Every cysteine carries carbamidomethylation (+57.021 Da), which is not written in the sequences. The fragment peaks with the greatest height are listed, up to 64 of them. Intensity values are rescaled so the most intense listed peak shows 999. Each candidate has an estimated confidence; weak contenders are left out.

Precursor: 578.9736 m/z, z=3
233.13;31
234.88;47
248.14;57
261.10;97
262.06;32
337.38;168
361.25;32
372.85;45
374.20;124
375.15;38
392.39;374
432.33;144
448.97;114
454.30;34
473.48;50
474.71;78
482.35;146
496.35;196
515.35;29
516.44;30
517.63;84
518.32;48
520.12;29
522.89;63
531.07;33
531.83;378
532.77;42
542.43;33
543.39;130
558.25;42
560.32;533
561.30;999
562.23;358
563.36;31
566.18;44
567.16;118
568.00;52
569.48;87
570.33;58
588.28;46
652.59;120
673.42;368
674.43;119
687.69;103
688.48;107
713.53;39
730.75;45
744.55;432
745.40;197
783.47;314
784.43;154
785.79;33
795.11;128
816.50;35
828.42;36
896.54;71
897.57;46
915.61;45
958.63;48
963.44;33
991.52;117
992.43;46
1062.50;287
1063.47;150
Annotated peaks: 248.14: y2, 361.25: y3, 432.33: y4, 560.32: y5, 673.42: y6, 337.38: y6++, 372.85: y7++, 454.30: y8++, 569.48: y10++, 713.53: b6, 828.42: b7, 991.52: b8, 496.35: b8++, 1062.50: b9, 531.83: b9++, 588.28: b10++, 652.59: b11++, 687.69: b12++, 795.11: b14++, 542.43: y5-H2O, 543.39: y5-NH3, 744.55: b13++ or y7, 674.43: y6 13C, 992.43: b8 13C, 1063.47: b9 13C
What it could be:
#1 FVTHIDDYAIQALTK [confident]
Modifications: none; Calculated mass: 1733.8988 Da; Matched intensity: 47%; Observed mass: 1733.899 Da; Residues whose order the peaks leave open: F1-I5

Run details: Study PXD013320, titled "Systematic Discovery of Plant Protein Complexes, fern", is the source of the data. Sample from Ceratopteris richardii. The sample: run type: fraction series; material: frond extract; extract: native extract, size exclusion chromatography. The peptides come from proteins digested with trypsin. Data acquired on Orbitrap Fusion. Fragment masses are of low resolution, good to about 0.5 m/z.